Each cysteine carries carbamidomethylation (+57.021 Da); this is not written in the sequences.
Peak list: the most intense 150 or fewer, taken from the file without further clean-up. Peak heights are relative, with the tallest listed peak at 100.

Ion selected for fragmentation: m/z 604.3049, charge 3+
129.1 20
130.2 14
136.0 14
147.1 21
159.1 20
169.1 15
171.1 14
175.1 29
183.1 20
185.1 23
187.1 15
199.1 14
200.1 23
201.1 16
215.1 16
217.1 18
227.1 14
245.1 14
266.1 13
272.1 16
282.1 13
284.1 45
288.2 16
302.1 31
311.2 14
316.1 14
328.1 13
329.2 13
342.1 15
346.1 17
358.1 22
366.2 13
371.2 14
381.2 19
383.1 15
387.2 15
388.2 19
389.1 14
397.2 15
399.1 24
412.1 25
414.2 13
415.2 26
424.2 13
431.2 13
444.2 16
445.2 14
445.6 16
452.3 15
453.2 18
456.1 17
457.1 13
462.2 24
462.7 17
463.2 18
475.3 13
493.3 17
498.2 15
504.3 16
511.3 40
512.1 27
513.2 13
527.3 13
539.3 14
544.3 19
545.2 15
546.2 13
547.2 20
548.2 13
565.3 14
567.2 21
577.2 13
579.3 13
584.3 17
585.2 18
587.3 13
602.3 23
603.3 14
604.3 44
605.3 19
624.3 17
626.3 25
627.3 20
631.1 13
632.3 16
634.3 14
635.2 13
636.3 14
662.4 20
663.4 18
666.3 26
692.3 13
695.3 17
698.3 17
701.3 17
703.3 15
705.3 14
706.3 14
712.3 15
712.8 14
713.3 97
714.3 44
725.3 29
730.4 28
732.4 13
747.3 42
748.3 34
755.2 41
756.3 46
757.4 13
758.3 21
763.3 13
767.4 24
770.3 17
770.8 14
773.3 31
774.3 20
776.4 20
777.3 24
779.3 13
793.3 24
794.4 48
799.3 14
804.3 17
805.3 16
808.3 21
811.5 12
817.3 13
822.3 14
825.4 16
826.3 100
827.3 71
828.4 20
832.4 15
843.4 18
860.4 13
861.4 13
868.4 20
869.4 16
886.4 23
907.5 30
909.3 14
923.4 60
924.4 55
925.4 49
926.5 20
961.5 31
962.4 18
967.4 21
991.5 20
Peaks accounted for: 147.1 -> y1, 284.1 -> y2, 412.1 -> y4, 511.3 -> y5, 626.3 -> y6, 713.3 -> y7, 826.3 -> y8, 773.3 -> b7, 886.4 -> b8, 358.1 -> b3-NH3, 756.3 -> b7-NH3, 200.1 -> a2, 493.3 -> y5-H2O or b9²⁺, 755.2 -> b7-H2O or b15-H2O²⁺, 714.3 -> y7 13C, 757.4 -> b7-NH3 13C
Matches:
  QVM[Oxidation]GPEDIVISDVGAHK: almost certain
Modifications: oxidation on M3
Calculated mass: 1809.8931 Da
Explained intensity: 19%
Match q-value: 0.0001
Source protein: Acetolactate synthase, large subunit (Tery_1928, Q113Z1)
Location: 367-383
Species: Trichodesmium erythraeum
Observed mass: 1809.893 Da
Order taken from the database: Q1-D7, G14-A15

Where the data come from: Sample: Trichodesmium erythraeum IMS101. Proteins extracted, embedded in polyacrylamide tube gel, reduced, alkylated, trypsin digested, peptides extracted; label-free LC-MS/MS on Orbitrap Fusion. Experimental condition: strain: IMS101. The sample was digested using trypsin. Data were collected on Orbitrap Fusion. The fragment scans are low resolution (about ±0.5 m/z).